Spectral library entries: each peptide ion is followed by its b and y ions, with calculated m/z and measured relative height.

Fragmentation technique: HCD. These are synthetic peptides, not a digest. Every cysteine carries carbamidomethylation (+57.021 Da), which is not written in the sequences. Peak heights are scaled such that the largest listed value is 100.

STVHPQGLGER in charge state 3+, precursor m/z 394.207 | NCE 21
175.119 5 y1
181.095 1 y3^2
189.087 25 b2
237.637 2 y4^2
354.177 2 b7^2
361.183 31 y3
378.704 56 y7^2
425.214 6 b4
447.233 29 y8^2
474.267 4 y4
496.767 100 y9^2
531.289 21 y5
547.291 50 y10^2
650.326 1 b6
659.347 5 y6
707.347 10 b7
756.400 81 y7

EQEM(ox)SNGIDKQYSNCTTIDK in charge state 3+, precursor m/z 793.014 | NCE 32
147.113 19 y1
258.108 13 b2
262.140 45 y2
375.224 21 y3
476.271 23 y4
577.319 19 y5
679.324 14 y11^2
720.309 10 b12^2
737.350 22 y6
793.380 100 y13^2
821.891 13 y14^2
851.393 23 y7
878.912 10 y15^2
922.428 29 y16^2
938.425 60 y8
995.946 10 y17^2
1101.488 47 y9
1229.547 26 y10

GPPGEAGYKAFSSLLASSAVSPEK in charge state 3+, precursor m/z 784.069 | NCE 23
147.113 7 y1
155.081 31 b2
252.134 5 b3
276.155 1 y2
309.156 3 b4
373.208 35 y3
429.211 2 b9^2
438.198 14 b5
460.240 54 y4
464.730 1 b10^2
494.769 9 y10^2
509.235 14 b6
538.264 5 b11^2
551.311 2 y11^2
559.309 23 y5
566.257 3 b7
581.780 3 b12^2
594.827 1 y12^2
625.296 8 b13^2
630.346 25 y6
681.838 46 b14^2
711.877 1 y14^2
717.378 42 y7
738.380 62 b15^2
773.899 53 b16^2
804.410 85 y8
811.443 4 y16^2
817.415 19 b17^2
857.415 8 b9
860.931 7 b18^2
875.447 100 y9
892.975 2 y17^2
896.449 9 b19^2
921.486 9 y18^2
928.452 5 b10
945.983 23 b20^2
957.004 13 y19^2
988.531 47 y10
989.499 27 b21^2
1021.526 4 y20^2
1050.036 10 y21^2
1075.521 6 b11
1098.563 76 y22^2
1101.615 5 y11
1102.547 3 b23^2
1162.553 3 b12
1188.647 4 y12
1249.585 2 b13
1275.679 4 y13
1362.669 5 b14
1475.753 1 b15

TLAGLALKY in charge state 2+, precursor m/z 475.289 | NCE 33
182.081 12 y1
215.139 89 b2
286.176 8 b3
310.176 76 y2
343.198 4 b4
423.260 22 y3
456.282 2 b5
494.297 18 y4
527.319 3 b6
607.381 6 y5
664.403 30 y6
735.440 100 y7
848.524 4 y8

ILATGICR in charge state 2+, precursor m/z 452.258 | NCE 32
175.119 11 y1
227.175 26 b2
298.213 3 b3
303.655 1 y5^2
335.150 3 y2
448.234 3 y3
505.255 17 y4
606.303 29 y5
677.340 100 y6
790.424 20 y7

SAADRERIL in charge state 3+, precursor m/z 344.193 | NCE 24
159.076 6 b2
343.719 6 y5^2
401.233 4 y6^2
436.751 100 y7^2
472.270 57 y8^2